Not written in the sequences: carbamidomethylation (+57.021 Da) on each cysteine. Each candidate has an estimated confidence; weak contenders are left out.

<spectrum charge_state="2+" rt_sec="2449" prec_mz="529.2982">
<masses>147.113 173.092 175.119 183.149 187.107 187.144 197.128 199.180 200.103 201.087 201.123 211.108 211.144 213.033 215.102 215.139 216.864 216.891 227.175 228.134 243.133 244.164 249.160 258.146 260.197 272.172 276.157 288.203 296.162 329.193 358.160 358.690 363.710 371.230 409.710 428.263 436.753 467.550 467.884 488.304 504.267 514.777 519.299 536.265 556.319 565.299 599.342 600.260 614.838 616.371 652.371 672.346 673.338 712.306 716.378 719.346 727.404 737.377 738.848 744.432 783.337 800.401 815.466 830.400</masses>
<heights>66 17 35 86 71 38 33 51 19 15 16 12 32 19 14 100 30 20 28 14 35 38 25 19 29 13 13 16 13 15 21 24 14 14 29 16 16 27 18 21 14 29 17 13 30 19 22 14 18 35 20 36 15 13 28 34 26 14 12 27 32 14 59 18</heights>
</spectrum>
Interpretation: ELAQQVELK
Est. probability: 99%
PTMs: none | Molecular formula: C46H80N12O16 | Bond coverage: 6 of 8 | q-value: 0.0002 | Protein match: Pitrilysin metalloproteinase 1 (PITRM1, F1MFA3) | Position in protein: 632-640 | Protein's organism: Bos taurus | Measured neutral mass: 1056.582 Da | Residues whose order the peaks leave open: E1-L2, V6-E7
Fragment ions:
147.113  y1
260.197  y2
488.304  y4
616.371  y5
744.432  y6
815.466  y7
243.133  b2
371.230  y3-H2O
599.342  y5-NH3
727.404  y6-NH3
363.710  y6-H2O 2+
296.162  b3-H2O
215.139  a2

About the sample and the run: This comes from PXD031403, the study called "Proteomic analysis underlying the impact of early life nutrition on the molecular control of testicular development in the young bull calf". Organism(s): Bos taurus. The sample was digested using trypsin. Spectra were acquired by HCD fragmentation; the instrument was Q Exactive.